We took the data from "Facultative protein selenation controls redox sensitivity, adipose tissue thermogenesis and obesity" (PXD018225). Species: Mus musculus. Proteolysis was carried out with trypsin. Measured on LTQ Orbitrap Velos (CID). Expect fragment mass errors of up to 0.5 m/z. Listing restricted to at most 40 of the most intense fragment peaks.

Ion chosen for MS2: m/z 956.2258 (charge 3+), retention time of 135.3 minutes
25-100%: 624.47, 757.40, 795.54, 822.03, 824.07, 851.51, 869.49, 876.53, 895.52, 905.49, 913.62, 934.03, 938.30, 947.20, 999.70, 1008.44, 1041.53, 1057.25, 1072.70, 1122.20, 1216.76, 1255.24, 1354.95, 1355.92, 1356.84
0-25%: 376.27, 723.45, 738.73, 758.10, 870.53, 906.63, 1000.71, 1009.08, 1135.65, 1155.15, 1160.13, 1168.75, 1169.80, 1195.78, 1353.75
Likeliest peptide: [+229.1629]-QGILLDGDK[+229.1629]DEFLLQVFTK[+229.1629]
P(correct): 99%
Alternatives: -
Mods: a TMT 6/10/11-plex tag on the N-terminus, a TMT 6/10/11-plex tag on K9 and a TMT 6/10/11-plex tag on K19
Calculated monoisotopic mass: 2865.6460 Da
Explained intensity: 53%
Bond coverage: 12 of 18
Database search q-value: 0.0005
Source protein: 4-hydroxyphenylpyruvate dioxygenase-like protein (Hpdl, Q8K248)
Protein positions: 310-328
Protein's organism: Mus musculus
Neutral mass: 2865.656 Da
Stretches of unproven order: G2-L5, G7-D8, K9-D10
Fragment assignments: 376.27 is y1+, 624.47 is y3+, 723.45 is y4+, 757.40 is b10++, 822.03 is b11++, 851.51 is y5+, 869.49 is b6+, 870.53 is b6+ isotope, 895.52 is b12++, 913.62 is y11++, 999.70 is y13++, 1008.44 is b14++, 1041.53 is b8+, 1057.25 is y14++, 1072.70 is b15++, 1122.20 is b16++, 1195.78 is b17++, 1255.24 is y18++, 1353.75 is y9+